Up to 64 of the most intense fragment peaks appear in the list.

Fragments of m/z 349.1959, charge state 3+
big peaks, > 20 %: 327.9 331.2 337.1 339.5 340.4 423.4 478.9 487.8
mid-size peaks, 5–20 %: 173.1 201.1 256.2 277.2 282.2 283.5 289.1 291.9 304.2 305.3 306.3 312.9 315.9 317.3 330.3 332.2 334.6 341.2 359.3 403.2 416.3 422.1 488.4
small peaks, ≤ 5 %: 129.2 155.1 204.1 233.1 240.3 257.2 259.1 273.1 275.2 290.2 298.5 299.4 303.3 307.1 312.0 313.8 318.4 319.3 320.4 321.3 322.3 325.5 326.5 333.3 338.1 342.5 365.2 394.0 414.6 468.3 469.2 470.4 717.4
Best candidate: AEKPGM[+15.9949]VIGK (prob. 0.99)
Chemical formula: C45H80N12O14S; Intensity explained: 31%; Bond coverage: 6 of 9; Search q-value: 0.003; Source protein: Small ribosomal subunit protein uS3 (rps3, A0A8T5CAT6); Taxon: Haloferax volcanii
Assignments:
204.1	y2
317.3	y3
416.3	y4
717.4	y7
423.4	y8++
487.8	y9++
201.1	b2
422.1	b8++
478.9	y9-H2O++
173.1	a2

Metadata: The sample was prepared from Haloferax volcanii. The sample: strain: H66; genotype: wild type; material: cells; extract: cytosolic fraction; medium: Hv-Ca medium with uracil; time: exponential phase (OD650 0.6-0.74). Proteins were proteolysed with trypsin. Precursors were fragmented using CID; instrument: LTQ Orbitrap Velos. MS2 resolution: low (0.5 m/z tolerance).